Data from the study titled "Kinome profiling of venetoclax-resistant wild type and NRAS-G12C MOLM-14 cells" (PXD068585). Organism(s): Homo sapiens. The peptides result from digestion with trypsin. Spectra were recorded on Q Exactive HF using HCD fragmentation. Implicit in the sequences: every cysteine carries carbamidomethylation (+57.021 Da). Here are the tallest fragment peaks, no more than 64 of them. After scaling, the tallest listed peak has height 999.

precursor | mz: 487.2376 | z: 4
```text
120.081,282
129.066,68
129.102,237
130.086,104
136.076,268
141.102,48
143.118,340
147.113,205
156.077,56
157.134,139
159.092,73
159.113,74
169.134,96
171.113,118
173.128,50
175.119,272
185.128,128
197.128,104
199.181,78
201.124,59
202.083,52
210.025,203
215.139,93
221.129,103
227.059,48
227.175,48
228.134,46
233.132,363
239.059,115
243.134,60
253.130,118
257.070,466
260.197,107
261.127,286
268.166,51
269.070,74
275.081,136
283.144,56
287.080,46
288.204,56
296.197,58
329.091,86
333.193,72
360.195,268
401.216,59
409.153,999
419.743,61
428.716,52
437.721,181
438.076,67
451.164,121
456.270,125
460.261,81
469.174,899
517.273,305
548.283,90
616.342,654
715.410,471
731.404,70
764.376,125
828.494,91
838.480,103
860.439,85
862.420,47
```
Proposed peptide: AVNSVQFSNHTGYAHWK
Certainty: 55%
Other contenders: none
Precursor neutral mass: 1944.921 Da
Fragment matches:
```text
120.081,282 = F immonium
129.066,68 = none
129.102,237 = y1-H2O
130.086,104 = y1-NH3
136.076,268 = Y immonium
141.102,48 = none
143.118,340 = a2
147.113,205 = y1
156.077,56 = none
157.134,139 = none
159.092,73 = W immonium
159.113,74 = none
169.134,96 = none
171.113,118 = b2
173.128,50 = none
175.119,272 = none
185.128,128 = none
197.128,104 = none
199.181,78 = none
201.124,59 = none
202.083,52 = none
210.025,203 = none
215.139,93 = none
221.129,103 = none
227.059,48 = none
227.175,48 = none
228.134,46 = none
233.132,363 = none
239.059,115 = none
243.134,60 = none
253.130,118 = none
257.070,466 = none
260.197,107 = none
261.127,286 = none
268.166,51 = none
269.070,74 = none
275.081,136 = none
283.144,56 = none
287.080,46 = none
288.204,56 = none
296.197,58 = none
329.091,86 = none
333.193,72 = y2
360.195,268 = none
401.216,59 = none
409.153,999 = none
419.743,61 = none
428.716,52 = none
437.721,181 = none
438.076,67 = none
451.164,121 = none
456.270,125 = none
460.261,81 = none
469.174,899 = none
517.273,305 = none
548.283,90 = none
616.342,654 = none
715.410,471 = none
731.404,70 = none
764.376,125 = none
828.494,91 = none
838.480,103 = none
860.439,85 = none
862.420,47 = y7
```